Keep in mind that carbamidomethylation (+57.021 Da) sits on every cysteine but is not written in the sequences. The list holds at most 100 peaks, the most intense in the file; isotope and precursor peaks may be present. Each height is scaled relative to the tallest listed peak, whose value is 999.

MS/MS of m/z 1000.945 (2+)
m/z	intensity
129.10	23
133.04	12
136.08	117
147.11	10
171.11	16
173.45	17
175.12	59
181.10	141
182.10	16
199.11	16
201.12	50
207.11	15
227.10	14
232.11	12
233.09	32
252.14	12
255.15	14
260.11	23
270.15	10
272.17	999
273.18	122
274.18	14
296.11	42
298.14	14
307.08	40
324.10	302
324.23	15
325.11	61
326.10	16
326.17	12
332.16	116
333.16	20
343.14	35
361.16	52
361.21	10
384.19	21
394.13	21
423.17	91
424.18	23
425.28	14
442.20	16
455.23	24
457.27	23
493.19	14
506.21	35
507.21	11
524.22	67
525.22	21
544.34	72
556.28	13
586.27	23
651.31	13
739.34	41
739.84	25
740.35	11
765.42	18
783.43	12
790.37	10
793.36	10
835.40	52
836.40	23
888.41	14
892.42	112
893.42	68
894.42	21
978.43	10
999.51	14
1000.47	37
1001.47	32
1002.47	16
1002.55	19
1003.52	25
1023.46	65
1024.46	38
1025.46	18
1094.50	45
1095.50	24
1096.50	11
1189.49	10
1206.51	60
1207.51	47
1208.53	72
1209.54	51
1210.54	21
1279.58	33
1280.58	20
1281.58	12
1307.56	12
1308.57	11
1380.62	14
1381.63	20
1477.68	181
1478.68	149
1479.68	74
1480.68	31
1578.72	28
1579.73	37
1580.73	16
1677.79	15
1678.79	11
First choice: YCVTPTANAMGPSYTDPR, 0.99
Formula: C85H129N23O29S2 | Bonds covered: 13 of 17 | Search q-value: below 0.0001 | Order taken from the database: Y1-C2, P12-S13, Y14-D16
Ion assignments: 133.04 imm(C(cam)), 136.08 imm(Y), 171.11 internal-TP-28, 175.12 y1, 181.10 internal-TP-18, 182.10 internal-TP-18 isotope, 199.11 internal-TP, 201.12 internal-VT, 232.11 internal-CV-28, 252.14 internal-PTA-18, 255.15 y2-17, 260.11 internal-CV, 270.15 internal-PTA, 272.17 y2, 273.18 y2 isotope, 274.18 y2 2nd isotope, 296.11 a2, 324.10 b2, 325.11 b2 isotope, 343.14 internal-CVT-18, 361.16 internal-CVT, 384.19 internal-PTAN, 423.17 b3, 424.18 b3 isotope, 455.23 internal-PTANA, 506.21 b4-18, 507.21 b4-18 isotope, 524.22 b4, 525.22 b4 isotope, 586.27 internal-PTANAM, 651.31 y5, 739.34 y14^2, 739.84 y14^2 isotope, 740.35 y14^2 2nd isotope, 793.36 b7, 835.40 y7, 836.40 y7 isotope, 892.42 y8, 893.42 y8 isotope, 894.42 y8 2nd isotope, 978.43 b9, 1023.46 y9, 1024.46 y9 isotope, 1025.46 y9 2nd isotope, 1094.50 y10, 1095.50 y10 isotope, 1096.50 y10 2nd isotope, 1208.53 y11, 1209.54 y11 isotope, 1210.54 y11 2nd isotope, 1279.58 y12, 1280.58 y12 isotope, 1281.58 y12 2nd isotope, 1380.62 y13, 1381.63 y13 isotope, 1477.68 y14, 1478.68 y14 isotope, 1479.68 y14 2nd isotope, 1480.68 y14 3rd isotope, 1578.72 y15, 1579.73 y15 isotope, 1580.73 y15 2nd isotope, 1677.79 y16, 1678.79 y16 isotope

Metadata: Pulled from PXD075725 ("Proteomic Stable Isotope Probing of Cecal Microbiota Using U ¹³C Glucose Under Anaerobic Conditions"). Conditions of this sample: organism: mouse cecal microbiota; treatment: 100% U-13C glucose labelling; medium: deoxygenated M9 medium with 0.3 g/L sodium thioglycolate; setting: anaerobic incubation. Digestion was done with trypsin. The instrument was Orbitrap Fusion Lumos, and the fragmentation method was HCD.